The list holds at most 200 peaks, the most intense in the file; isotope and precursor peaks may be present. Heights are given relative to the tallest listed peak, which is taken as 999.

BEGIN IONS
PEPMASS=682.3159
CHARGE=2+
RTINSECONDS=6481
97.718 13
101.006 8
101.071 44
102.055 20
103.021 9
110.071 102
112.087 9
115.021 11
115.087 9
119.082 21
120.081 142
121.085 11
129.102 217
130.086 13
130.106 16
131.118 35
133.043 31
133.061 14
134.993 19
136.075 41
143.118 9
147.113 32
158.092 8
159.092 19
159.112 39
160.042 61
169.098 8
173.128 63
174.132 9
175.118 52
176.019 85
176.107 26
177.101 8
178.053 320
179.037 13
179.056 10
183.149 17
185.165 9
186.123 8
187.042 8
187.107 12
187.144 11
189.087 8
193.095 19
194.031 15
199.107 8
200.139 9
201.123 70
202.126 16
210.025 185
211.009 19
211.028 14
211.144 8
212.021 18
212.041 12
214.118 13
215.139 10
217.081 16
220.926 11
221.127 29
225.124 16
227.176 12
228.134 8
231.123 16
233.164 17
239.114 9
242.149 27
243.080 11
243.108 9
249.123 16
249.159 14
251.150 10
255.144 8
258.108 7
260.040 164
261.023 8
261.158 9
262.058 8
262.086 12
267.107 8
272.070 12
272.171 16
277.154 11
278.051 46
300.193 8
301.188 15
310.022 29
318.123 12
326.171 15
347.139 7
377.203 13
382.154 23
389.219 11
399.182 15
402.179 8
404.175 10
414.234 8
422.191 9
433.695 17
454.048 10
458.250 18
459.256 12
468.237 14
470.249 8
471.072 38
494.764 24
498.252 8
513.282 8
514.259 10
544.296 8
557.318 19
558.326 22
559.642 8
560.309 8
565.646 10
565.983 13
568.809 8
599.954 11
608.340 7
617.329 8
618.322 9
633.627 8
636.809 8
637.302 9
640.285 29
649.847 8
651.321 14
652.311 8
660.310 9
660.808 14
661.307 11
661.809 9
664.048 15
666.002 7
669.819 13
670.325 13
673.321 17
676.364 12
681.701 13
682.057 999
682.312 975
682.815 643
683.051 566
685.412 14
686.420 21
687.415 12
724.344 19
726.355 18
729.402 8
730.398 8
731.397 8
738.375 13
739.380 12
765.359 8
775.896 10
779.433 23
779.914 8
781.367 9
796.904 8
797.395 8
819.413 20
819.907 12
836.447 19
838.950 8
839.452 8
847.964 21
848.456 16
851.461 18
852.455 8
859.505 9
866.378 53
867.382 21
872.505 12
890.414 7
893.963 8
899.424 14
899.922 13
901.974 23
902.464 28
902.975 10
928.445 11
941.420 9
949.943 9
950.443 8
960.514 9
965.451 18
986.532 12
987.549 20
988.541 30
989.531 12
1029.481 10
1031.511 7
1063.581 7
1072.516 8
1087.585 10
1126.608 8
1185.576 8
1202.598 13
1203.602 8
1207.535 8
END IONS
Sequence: C[Pyro-carbamidomethyl]VRVPEGFTC[Carbamidomethyl]R, 40%
Fragment ions:
m/z 102.055: E immonium
m/z 112.087: R-NH3 immonium
m/z 120.081: F immonium
m/z 121.085: F immonium isotope
m/z 133.043: C(cam) immonium
m/z 158.092: y1-NH3
m/z 175.118: y1
m/z 243.080: b2
m/z 318.123: y2-NH3
m/z 382.154: b3-NH3
m/z 399.182: b3
m/z 433.695: y7++
m/z 498.252: b4
m/z 640.285: y5
m/z 682.312: prec++
m/z 682.815: prec++ isotope
m/z 724.344: b6
m/z 781.367: b7
m/z 866.378: y7
m/z 867.382: y7 isotope
m/z 928.445: b8
m/z 965.451: y8
m/z 1029.481: b9
m/z 1202.598: y10-H2O
m/z 1203.602: y10-H2O isotope

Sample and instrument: Species in the dataset: Homo sapiens and Mus musculus. The sample was digested using trypsin. Instrument used: Q Exactive.